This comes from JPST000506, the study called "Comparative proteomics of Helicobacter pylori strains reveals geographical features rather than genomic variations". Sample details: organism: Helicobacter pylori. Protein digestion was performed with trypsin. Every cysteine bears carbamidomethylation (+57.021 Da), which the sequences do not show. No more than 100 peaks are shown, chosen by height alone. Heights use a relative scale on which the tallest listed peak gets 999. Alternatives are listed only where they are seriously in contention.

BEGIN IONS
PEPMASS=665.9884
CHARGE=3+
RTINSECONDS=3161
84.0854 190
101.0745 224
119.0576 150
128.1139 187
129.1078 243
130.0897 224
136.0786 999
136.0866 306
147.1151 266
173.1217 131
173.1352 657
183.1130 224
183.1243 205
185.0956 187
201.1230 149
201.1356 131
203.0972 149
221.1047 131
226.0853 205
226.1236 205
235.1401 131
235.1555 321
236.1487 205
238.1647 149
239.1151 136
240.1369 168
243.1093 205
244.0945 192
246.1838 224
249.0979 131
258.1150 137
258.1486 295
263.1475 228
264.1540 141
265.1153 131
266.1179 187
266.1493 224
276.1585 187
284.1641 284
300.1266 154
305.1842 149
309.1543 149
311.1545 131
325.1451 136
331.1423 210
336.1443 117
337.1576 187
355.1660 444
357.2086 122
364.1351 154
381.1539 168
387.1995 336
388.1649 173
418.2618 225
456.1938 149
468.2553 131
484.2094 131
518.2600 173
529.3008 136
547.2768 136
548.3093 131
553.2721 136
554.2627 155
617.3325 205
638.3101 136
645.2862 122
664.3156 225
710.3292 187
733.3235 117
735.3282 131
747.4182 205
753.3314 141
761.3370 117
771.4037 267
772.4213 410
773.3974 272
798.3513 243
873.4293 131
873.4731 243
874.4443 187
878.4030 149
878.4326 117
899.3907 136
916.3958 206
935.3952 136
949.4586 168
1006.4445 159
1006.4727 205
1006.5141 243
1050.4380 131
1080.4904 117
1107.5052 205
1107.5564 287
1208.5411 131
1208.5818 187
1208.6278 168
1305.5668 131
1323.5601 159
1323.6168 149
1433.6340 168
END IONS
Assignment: VTTVGSQDTTGAMTRDEVK
Estimated probability: 0.90
Also possible: none in contention
Precursor mass error: -7.3 ppm
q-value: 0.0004
Source protein: Aconitate hydratase B (acnB, P56418)
Residues: 399-417
Protein's organism: Helicobacter pylori
Ion assignments: 147.12 = y1 | 183.11 = b2-H2O | 201.12 = b2 | 246.18 = y2 | 284.16 = b3-H2O | 357.21 = y3-H2O | 761.34 = y14-NH3++ | 878.43 = y7 | 949.46 = y8 | 1006.51 = y9 | 1107.56 = y10 | 1208.58 = y11 | 1323.62 = y12